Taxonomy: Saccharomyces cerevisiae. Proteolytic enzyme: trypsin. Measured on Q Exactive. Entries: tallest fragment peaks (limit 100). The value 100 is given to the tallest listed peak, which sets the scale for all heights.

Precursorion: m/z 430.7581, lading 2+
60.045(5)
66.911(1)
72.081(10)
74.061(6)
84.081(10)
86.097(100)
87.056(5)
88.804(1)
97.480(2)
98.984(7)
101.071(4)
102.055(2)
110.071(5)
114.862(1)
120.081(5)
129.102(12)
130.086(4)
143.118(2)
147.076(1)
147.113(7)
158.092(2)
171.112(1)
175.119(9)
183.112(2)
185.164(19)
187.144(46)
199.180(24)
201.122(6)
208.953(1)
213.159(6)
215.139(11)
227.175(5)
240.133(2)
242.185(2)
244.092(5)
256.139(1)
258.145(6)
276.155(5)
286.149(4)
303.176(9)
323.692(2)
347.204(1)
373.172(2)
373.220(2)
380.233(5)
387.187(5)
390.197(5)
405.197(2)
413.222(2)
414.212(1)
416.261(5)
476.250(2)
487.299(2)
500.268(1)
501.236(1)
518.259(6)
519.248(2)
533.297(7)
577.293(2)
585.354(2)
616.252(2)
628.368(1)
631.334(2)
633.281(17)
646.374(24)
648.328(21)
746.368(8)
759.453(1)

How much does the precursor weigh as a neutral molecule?
In daltons, 859.502, from (m/z − 1.00728) × 2.

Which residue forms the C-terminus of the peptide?
Lysine [K].

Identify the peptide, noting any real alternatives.
TLLKEEK (near certain, 99%)

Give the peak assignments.
imm(L/I) (86.10) | a2 (187.14) | internal-LL-CO (199.18) | y5 (646.37) | y1-H2O (129.10) | b2 (215.14) | imm(K-NH3) (84.08) | y4 (533.30) | y1 (147.11) | a1 (74.06) | y2-H2O (258.15) | y3-H2O (387.19) | y2 (276.16) | internal-LL (227.18) | y6++ (380.23) | y1-NH3 (130.09) | y5++ (323.69) | imm(E) (102.06) | y3 (405.20) | internal-LK (242.19) | y6 (759.45) | y5-H2O (628.37) | internal-LKEE (500.27)

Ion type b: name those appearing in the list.
b2.